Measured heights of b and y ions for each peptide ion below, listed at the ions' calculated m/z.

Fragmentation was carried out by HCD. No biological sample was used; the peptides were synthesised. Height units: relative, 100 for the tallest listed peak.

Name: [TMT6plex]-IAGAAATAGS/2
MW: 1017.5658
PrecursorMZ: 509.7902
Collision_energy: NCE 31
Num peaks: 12
106.050 8 y1
163.071 11 y2
234.108 7 y3
335.156 6 y4
343.254 6 b1
414.291 3 b2
471.313 4 b3
542.350 48 b4
613.387 100 b5
684.424 83 b6
785.472 46 b7
856.509 13 b8

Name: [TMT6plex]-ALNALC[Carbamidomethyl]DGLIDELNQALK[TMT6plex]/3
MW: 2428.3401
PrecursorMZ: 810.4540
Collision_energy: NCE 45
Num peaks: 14
301.207 28 b1
376.276 71 y1
414.291 24 b2
489.360 43 y2
528.334 62 b3
560.397 35 y3
599.371 100 b4
688.456 9 y4
712.456 64 b5
802.498 11 y5
872.486 7 b6
987.513 23 b7
1044.535 42 b8
1157.619 9 b9

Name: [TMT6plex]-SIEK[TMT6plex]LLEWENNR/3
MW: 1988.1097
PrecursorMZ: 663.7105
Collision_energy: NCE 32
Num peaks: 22
175.119 20 y1
289.162 2 y2
317.202 9 b1
403.205 25 y3
430.286 7 b2
458.797 20 b4++
515.339 39 b5++
532.247 5 y4
559.329 11 b3
571.881 45 b6++
636.402 100 b7++
715.901 20 y9++
718.327 34 y5
729.442 25 b8++
780.423 14 y10++
793.963 52 b9++
836.965 18 y11++
847.369 23 y6
850.985 20 b10++
908.006 39 b11++
960.453 14 y7
1073.537 7 y8

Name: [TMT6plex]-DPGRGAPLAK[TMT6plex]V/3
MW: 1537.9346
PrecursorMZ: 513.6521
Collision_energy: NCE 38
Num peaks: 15
328.190 6 b4++
345.197 58 b1
356.701 2 b5++
378.763 5 y5++
392.219 3 b6++
475.344 6 y2
497.288 2 b8++
499.271 1 b3
520.843 1 y8++
532.806 1 b9++
546.381 14 y3
597.880 100 y10++
659.465 5 y4
756.518 11 y5
884.577 4 y7

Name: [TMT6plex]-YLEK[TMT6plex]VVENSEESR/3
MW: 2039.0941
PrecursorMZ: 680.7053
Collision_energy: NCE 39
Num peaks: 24
175.119 41 y1
262.151 100 y2
391.194 23 y3
393.234 37 b1
496.813 42 b4++
506.318 16 b2
520.236 3 y4
546.347 45 b5++
595.881 34 b6++
607.268 8 y5
635.360 22 b3
660.402 31 b7++
703.378 14 y10++
717.424 23 b8++
721.311 22 y6
760.940 17 b9++
767.899 8 y11++
824.441 18 y12++
825.461 22 b10++
850.354 16 y7
889.982 18 b11++
933.498 17 b12++
949.422 17 y8
1048.491 9 y9

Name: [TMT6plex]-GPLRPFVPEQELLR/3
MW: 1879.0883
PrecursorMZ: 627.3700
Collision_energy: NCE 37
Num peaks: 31
175.119 57 y1
287.192 12 b1
288.203 4 y2
327.218 41 b4++
375.745 1 b5++
384.244 4 b2
401.287 19 y3
442.745 14 y7++
449.279 10 b6++
497.328 20 b3
498.813 25 b7++
530.330 4 y4
547.340 2 b8++
611.861 40 b9++
653.430 3 b4
658.388 21 y5
675.890 35 b10++
692.391 2 y11++
740.411 100 b11++
787.431 10 y6
796.954 34 b12++
797.459 36 y13++
853.496 18 b13++
884.484 87 y7
897.551 2 b6
983.552 9 y8
996.619 5 b7
1130.620 3 y9
1222.715 2 b9
1227.673 43 y10
1479.816 3 b11

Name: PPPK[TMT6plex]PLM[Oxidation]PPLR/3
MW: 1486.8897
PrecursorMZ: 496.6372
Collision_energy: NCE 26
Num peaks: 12
175.119 9 y1
195.113 11 b2
325.215 37 b4++
420.244 11 y7++
482.309 11 y4
503.801 6 b7++
598.873 6 y8++
629.344 3 y5
647.399 100 y9++
657.396 6 b10++
695.926 49 y10++
839.481 23 y7

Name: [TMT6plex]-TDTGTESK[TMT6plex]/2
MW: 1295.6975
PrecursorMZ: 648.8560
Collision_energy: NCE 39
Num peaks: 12
331.218 17 b1
376.276 30 y1
446.245 100 b2
463.308 40 y2
547.292 21 b3
592.350 11 y3
705.362 13 b5
750.419 37 y5
834.404 31 b6
851.467 73 y6
921.436 15 b7
966.494 27 y7